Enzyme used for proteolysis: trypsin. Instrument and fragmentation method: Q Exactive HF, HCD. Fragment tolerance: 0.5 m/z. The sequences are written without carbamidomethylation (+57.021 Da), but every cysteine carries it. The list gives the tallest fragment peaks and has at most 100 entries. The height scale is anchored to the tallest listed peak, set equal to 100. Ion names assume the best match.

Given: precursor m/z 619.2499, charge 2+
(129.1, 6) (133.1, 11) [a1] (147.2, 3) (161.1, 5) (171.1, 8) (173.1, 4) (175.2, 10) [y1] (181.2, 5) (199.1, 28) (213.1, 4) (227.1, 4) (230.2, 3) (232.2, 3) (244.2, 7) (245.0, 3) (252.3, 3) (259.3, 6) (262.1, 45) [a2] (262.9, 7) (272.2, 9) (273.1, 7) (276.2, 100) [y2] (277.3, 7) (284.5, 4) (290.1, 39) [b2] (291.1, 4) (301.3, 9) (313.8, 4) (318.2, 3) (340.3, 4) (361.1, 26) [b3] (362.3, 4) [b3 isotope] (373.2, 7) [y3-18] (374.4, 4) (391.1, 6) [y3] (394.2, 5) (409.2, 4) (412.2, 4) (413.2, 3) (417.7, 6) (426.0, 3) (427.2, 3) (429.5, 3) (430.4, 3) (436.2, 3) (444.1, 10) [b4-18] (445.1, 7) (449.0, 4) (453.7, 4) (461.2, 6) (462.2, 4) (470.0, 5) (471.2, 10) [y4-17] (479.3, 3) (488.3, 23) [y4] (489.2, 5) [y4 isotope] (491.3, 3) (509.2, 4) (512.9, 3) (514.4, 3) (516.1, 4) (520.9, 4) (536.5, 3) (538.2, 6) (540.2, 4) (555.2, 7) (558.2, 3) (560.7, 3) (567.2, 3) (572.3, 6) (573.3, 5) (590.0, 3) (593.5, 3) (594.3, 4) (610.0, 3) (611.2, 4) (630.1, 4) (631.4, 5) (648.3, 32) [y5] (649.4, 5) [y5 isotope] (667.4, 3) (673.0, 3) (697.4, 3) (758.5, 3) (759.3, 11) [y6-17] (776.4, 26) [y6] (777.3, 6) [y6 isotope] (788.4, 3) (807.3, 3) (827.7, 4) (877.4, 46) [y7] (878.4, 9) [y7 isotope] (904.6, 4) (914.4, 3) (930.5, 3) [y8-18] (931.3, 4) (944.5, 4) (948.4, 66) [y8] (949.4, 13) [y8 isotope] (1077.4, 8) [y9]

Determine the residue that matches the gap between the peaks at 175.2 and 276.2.
Difference 101.0, in line with threonine (T) (residue mass 101.0).

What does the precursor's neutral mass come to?
Neutral mass = 2 × (m/z − 1.00728) = 1236.485 Da.

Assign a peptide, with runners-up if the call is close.
CEATQCPDTR - very high

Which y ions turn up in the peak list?
y1, y2, y3, y4, y5, y6, y7, y8 and y9.

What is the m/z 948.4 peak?
m/z 948.4 is due to y8, that is, the last 8 residues (ATQCPDTR), charge 1+.